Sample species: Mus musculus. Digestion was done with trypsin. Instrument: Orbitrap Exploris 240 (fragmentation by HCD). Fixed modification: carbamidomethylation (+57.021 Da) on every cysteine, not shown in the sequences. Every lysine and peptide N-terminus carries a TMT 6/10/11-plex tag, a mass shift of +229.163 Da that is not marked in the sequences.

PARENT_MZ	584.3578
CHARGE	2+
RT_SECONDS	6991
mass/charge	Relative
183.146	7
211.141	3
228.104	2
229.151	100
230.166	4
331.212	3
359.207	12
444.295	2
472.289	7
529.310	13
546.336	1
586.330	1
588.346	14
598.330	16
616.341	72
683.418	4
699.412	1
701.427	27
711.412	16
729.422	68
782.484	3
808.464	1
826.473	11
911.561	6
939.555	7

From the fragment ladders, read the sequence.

At charge 2+, a precursor m/z of 584.3578 gives a neutral mass of 1166.701 Da.

b series, N-terminal end first, starting from the mass of a proton (1.007):
b1 359.207: +358.200 = E with the terminal +229.16
b2 472.289: +113.082 = L/I
b3 529.310: +57.021 = G
b4 616.341: +87.031 = S
b5 729.422: +113.081 = L/I
b6 826.473: +97.051 = P
b7 939.555: +113.082 = L/I
MH+ - H2O - last b ion: 210.14 = maybe L/I + P; order not shown

What the steps support is ELGSLPL[210.14 Da]; they leave the rest open. Each L may be isoleucine.

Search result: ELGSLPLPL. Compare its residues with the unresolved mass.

The gap of 210.14 is PL, calculated 210.137.
Total: 1166.711 Da calculated, 1166.701 Da from the precursor.

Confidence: very strong, 99%
Peak identities: y2 (229.151) | b1 (359.207) | b2 (472.289) | b3 (529.310) | b4 (616.341) | b5 (729.422) | b6 (826.473) | b7 (939.555) | y2-H2O (211.141) | b4-H2O (598.330) | b5-H2O (711.412) | b6-H2O (808.464) | a1 (331.212) | a2 (444.295) | a4 (588.346) | a5 (701.427) | a7 (911.561) | intact tag (230.166)